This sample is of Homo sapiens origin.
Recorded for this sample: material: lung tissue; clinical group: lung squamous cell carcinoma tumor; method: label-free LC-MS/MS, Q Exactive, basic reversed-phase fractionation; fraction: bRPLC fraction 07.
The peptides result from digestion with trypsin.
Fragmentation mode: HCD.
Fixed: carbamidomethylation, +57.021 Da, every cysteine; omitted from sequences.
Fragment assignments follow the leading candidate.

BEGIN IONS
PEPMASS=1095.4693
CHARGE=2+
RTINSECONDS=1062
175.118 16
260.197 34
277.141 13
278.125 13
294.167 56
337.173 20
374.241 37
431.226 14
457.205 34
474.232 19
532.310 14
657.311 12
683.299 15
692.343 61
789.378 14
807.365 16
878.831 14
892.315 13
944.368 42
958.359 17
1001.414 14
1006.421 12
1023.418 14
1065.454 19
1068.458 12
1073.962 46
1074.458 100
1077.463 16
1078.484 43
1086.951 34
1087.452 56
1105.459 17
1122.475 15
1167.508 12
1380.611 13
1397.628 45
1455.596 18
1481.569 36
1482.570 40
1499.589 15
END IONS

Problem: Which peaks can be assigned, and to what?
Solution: y2 +LK = 260.197; y3 +N = 374.241; y5 +GT = 532.310; y6 +C = 692.343; y7 +D = 807.365; y9 +CT = 1068.458; y10 +V = 1167.508; b2 +[Carbamyl]-HR = 337.173; b3 +H = 474.232; b7 = 1023.418; b8 +V = 1122.475; b3-NH3 = 457.205; b5-NH3 = 683.299; b8-NH3 = 1105.459; b11-NH3 = 1481.569; precursor-NH3²⁺ = 1086.951; precursor-NH3²⁺ iso1 = 1087.452; b11-NH3 iso1 = 1482.570

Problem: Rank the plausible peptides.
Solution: [Carbamyl]-HRHPECYVCTDCGTNLK [secure, 99%]

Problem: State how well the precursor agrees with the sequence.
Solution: m/z (calc) = 1095.4673; error = +1.8 ppm.

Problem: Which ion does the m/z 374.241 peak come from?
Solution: mz=374.241; ion=y3; description=the last 3 residues (NLK), charge 1+

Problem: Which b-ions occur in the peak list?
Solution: b2, b3, b7 and b8.